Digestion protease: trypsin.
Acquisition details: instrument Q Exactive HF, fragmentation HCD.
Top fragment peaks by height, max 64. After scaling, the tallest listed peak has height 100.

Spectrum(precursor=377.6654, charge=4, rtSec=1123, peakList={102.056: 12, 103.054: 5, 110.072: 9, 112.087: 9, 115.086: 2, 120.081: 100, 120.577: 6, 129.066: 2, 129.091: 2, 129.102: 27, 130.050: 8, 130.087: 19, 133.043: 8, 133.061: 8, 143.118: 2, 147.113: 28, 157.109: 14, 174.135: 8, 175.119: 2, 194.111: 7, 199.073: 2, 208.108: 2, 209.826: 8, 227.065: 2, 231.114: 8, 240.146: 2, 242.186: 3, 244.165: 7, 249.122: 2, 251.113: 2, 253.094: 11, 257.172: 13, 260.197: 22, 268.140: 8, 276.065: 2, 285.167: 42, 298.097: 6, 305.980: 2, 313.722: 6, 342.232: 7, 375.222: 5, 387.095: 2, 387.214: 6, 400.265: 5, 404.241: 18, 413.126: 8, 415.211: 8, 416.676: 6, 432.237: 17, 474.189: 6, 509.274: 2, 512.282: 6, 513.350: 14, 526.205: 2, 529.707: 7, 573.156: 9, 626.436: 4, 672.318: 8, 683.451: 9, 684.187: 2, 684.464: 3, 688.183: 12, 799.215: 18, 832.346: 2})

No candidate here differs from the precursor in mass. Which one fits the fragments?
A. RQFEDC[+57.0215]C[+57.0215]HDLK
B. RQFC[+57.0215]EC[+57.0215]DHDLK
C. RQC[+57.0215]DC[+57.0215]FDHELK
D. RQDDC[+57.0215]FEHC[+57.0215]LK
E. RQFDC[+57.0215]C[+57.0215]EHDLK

The answer is A, RQFEDC[+57.0215]C[+57.0215]HDLK. Matched b and y ions: 10 for A, 6 for B, 3 for C, 3 for D and 6 for E.

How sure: 99%
Assignments: 102.056 [imm E], 110.072 [imm H], 112.087 [imm R-17], 120.081 [imm F], 129.102 [y1-18], 130.087 [y1-17], 133.043 [imm C(cam)], 147.113 [y1], 208.108 [b3-17^2+], 242.186 [y2-18], 253.094 [internal HD], 257.172 [a2], 260.197 [y2], 268.140 [b2-17], 276.065 [internal DC[+57.0215]], 285.167 [b2], 298.097 [internal C[+57.0215]H], 375.222 [y3], 404.241 [a3], 413.126 [internal C[+57.0215]HD], 415.211 [b3-17], 416.676 [y6^2+], 432.237 [b3], 474.189 [y7^2+], 512.282 [y4], 526.205 [internal C[+57.0215]HDL], 529.707 [y8-18^2+], 573.156 [internal DC[+57.0215]C[+57.0215]H], 672.318 [y5], 832.346 [y6]